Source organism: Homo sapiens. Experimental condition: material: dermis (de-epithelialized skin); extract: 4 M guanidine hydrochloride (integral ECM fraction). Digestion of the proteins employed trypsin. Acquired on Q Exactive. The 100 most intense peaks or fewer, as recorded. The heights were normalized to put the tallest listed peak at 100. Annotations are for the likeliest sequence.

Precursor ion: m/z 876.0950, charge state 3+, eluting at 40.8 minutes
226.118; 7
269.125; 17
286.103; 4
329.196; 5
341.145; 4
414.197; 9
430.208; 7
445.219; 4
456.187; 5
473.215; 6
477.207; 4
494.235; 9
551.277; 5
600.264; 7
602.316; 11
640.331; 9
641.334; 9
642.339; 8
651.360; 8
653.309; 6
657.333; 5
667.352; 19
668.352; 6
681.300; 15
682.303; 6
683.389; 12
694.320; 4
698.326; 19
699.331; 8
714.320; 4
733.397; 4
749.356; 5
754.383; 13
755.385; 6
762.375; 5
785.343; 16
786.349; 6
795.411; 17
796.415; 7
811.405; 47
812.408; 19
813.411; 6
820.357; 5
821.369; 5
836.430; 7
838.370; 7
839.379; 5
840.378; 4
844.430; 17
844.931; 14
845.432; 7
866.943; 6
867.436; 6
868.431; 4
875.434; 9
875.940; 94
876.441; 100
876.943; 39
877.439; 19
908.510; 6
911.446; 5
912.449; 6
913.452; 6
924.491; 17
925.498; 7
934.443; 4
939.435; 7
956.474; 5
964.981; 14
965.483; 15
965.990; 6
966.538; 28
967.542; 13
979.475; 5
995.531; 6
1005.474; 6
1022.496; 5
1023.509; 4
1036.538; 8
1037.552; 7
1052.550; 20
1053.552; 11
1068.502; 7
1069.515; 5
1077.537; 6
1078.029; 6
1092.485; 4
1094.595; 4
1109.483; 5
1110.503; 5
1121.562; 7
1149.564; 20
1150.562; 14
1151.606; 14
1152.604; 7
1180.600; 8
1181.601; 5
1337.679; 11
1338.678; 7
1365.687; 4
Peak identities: 329.196 = y3, 667.352 = y7, 754.383 = y8, 811.405 = y9, 924.491 = y10, 995.531 = y11, 1052.550 = y12, 1180.600 = y13, 1365.687 = y15, 844.430 = y19++, 964.981 = y22++, 1077.537 = y25++, 473.215 = b5, 698.326 = b8, 939.435 = b11, 956.474 = y22-NH3++, 456.187 = b5-NH3, 681.300 = b8-NH3, 445.219 = a5, 226.118 = internal PGA, 269.125 = internal PGN, 494.235 = internal PGNPGA, 668.352 = y7 M+1, 682.303 = b8-NH3 M+1, 699.331 = b8 M+1, 755.385 = y8 M+1, 812.408 = y9 M+1, 813.411 = y9 M+2, 844.931 = y19++ M+1, 845.432 = y19++ M+2, 925.498 = y10 M+1, 965.483 = y22++ M+1, 965.990 = y22++ M+2, 1053.552 = y12 M+1, 1078.029 = y25++ M+1, 1181.601 = y13 M+1
First choice: GFPGNPGAPGSPGPAGQQGAIGSP[Oxidation]GPAGPR
How sure: about even, 40%
Other candidates: none found
Precursor neutral mass: 2625.263 Da